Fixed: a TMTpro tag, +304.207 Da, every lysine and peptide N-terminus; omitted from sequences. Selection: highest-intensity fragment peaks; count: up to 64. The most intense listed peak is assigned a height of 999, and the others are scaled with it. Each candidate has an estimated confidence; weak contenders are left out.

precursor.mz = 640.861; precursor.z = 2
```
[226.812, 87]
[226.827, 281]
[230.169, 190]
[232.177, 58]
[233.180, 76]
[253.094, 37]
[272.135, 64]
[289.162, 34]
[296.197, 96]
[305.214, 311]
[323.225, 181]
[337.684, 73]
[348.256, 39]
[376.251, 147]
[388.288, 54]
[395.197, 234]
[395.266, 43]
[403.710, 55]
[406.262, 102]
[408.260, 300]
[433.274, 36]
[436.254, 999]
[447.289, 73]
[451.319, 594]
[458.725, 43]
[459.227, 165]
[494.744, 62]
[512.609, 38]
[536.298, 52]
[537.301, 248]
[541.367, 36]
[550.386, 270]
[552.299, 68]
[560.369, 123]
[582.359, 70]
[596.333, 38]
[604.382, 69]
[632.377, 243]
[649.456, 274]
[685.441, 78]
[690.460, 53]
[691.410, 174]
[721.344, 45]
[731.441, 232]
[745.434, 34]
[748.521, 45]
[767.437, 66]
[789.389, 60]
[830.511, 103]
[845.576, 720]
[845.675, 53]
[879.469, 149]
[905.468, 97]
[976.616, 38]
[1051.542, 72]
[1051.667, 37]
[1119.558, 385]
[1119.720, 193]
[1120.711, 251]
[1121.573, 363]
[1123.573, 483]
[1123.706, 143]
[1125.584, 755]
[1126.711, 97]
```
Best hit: AALMMGINR 90%
Modified residues: only the fixed ones; Formula: C48[13C]7H98N14[15N]2O14S2; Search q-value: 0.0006; Order not shown by the fragments: M5-G6, N8-R9
Matched peaks:
305.214: intact tag
691.410: b4
879.469: b6
376.251: b1
560.369: b3
905.468: y8
447.289: b2
272.135: y2-17
721.344: y6
348.256: a1
289.162: y2

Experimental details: The peptides come from proteins digested with trypsin. Instrument: Orbitrap Fusion Lumos.